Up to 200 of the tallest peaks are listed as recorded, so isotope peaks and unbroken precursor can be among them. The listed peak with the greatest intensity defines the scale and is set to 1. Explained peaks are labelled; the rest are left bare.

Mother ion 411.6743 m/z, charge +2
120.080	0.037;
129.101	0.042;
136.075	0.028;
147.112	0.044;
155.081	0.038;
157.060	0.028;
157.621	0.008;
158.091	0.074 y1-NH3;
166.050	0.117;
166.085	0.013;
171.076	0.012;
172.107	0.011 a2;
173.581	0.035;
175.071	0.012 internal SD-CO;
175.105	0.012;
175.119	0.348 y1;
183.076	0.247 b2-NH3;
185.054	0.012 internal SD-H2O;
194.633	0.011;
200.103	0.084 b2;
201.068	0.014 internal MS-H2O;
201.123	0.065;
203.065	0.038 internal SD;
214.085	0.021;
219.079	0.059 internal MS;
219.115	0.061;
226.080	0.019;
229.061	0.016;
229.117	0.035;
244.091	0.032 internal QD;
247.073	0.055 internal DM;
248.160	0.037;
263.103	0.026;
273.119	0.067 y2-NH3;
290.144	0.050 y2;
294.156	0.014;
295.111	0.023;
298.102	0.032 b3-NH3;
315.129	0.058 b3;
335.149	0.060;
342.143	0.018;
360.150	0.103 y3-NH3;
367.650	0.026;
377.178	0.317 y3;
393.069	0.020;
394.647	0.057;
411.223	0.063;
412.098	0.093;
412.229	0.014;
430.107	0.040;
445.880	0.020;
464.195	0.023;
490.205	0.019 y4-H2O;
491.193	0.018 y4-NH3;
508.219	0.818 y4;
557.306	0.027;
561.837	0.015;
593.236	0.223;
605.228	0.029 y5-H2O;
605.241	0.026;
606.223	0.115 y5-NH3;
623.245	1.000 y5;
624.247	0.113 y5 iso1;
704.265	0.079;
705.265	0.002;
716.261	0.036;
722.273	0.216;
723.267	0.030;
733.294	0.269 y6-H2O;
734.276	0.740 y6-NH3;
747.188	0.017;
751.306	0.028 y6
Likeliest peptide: AQDMSDR, confident
Modified residues: none; Theoretical neutral mass: 821.3338 Da; Error: +0.3 ppm; Bonds covered: 6 of 6; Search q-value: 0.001; Precursor neutral mass: 821.334 Da; Stretches of unproven order: none

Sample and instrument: The biological source of the sample is Schaalia odontolytica. Experimental condition: material: cell wall; medium: brain heart infusion (BHI) broth; time: 24 h growth; extract: mutanolysin-released cell wall proteins. The digesting enzyme was trypsin. The mass spectrometer was Orbitrap Fusion.